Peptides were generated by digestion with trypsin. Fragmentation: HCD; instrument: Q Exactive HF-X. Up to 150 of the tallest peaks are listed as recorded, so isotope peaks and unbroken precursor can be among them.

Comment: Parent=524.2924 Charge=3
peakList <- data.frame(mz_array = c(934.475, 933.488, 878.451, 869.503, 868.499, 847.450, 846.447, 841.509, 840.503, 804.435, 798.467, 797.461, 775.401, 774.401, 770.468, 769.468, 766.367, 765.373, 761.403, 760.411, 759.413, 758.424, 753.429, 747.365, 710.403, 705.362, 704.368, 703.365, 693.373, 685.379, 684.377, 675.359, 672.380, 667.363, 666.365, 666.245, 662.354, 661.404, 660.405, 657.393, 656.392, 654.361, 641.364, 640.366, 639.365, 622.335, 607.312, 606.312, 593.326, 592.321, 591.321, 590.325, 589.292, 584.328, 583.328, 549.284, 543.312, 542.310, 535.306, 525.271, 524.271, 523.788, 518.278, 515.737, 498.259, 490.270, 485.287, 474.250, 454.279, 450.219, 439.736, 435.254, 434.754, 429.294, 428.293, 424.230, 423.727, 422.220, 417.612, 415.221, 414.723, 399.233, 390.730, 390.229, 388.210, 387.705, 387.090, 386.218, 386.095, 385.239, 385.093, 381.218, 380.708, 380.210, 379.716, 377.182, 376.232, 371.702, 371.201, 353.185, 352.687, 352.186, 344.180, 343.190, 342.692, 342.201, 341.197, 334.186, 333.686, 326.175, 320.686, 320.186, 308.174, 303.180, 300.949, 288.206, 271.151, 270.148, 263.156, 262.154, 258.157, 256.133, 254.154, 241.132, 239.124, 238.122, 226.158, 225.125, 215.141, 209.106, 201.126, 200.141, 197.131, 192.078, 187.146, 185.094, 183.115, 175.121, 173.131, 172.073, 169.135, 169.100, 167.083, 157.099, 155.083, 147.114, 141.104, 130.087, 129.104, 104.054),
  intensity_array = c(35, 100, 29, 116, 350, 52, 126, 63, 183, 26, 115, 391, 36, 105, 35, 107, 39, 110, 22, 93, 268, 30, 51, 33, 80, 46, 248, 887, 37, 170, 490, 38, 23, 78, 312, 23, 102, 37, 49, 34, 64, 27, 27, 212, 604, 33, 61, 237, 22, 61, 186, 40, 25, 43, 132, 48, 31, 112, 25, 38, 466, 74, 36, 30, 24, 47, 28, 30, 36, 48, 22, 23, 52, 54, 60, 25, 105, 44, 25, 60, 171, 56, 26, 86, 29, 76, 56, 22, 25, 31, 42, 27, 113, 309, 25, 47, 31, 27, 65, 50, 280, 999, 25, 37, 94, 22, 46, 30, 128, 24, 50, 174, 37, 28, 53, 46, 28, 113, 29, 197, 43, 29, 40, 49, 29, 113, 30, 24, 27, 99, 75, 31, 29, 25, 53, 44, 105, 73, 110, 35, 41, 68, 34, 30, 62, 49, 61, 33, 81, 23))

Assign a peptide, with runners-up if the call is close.
TRPVETLAPGVM[Oxidation]QR 99%

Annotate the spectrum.
175.12 [y1 +R], 303.18 [y2 +Q], 450.22 [y3 +M[Oxidation]], 549.28 [y4 +V], 606.31 [y5 +G], 703.37 [y6 +P], 352.19 [y6^2], 774.40 [y7 +A], 387.71 [y7^2], 258.16 [b2 +TR], 454.28 [b4 +PV], 583.33 [b5 +E], 684.38 [b6 +T], 342.69 [b6^2], 797.46 [b7 +L], 399.23 [b7^2], 868.50 [b8 +A], 434.75 [b8^2], 386.22 [y3-CH4SO], 485.29 [y4-CH4SO], 542.31 [y5-CH4SO], 639.37 [y6-CH4SO], 320.19 [y6-CH4SO^2], 710.40 [y7-CH4SO], 241.13 [b2-NH3], 666.37 [b6-H2O], 333.69 [b6-H2O^2], 390.23 [b7-H2O^2], 769.47 [a7], 840.50 [a8], 129.10 [int. GV-CO], 141.10 [int. AP-CO], 155.08 [int. PG], 157.10 [int. GV], 169.10 [int. AP], 169.14 [int. PV-CO], 187.15 [int. TL-CO], 197.13 [int. PV], 215.14 [int. TL], 254.15 [int. PGV], 326.18 [int. PVE], 415.22 [int. ETLA], 104.05 [imm M], 320.69 [y6-CH4SO^2+i], 334.19 [b6-H2O^2+i], 352.69 [y6^2+i], 388.21 [y7^2+i], 390.73 [b7-H2O^2+i], 435.25 [b8^2+i], 543.31 [y5-CH4SO+i], 584.33 [b5+i], 607.31 [y5+i], 640.37 [y6-CH4SO+i], 641.36 [y6-CH4SO+2i], 667.36 [b6-H2O+i], 685.38 [b6+i], 704.37 [y6+i], 770.47 [a7+i], 775.40 [y7+i], 798.47 [b7+i], 841.51 [a8+i], 869.50 [b8+i]

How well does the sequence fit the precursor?
Against the calculated m/z of 524.2838, the error is +16.3 ppm.

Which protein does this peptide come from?
ATP synthase subunit alpha (atpA, A0A2R7ZYM2, Carnobacterium divergens), residues 126 to 139; it is shared, with other genes numbering 1.